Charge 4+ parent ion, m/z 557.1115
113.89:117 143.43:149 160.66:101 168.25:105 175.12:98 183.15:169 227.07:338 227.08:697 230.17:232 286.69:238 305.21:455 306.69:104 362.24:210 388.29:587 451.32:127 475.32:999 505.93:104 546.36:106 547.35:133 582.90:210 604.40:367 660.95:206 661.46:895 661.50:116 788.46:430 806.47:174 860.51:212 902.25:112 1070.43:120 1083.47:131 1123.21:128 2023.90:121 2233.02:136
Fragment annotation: 451.32 is y1 +K[+304.2071]; 661.46 is y3 +PL; 604.40 is y5²⁺ +NK[+304.2071]; 660.95 is y6²⁺ +L; 362.24 is b1 +[+304.2071]-G; 475.32 is b2 +L; 806.47 is b5 +PFS; 788.46 is b5-H2O; 547.35 is int(NK[+304.2071]); 305.21 is intact tag
Call: [+304.2071]-GLPFSVLNK[+304.2071]PLK[+304.2071], probability 0.99
Precursor error: +1.8 ppm
Matched intensity: 47%
Backbone bonds with an ion: 7 of 11
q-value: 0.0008
Precursor neutral mass: 2224.417 Da
Order not shown by the fragments: P3-S5, N8-K9, P10-L11

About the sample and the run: Protease used: trypsin. The mass spectrometer used for acquisition was Orbitrap Exploris 480. Fragment peaks have been charge-reduced to 1+ wherever their charge could be determined.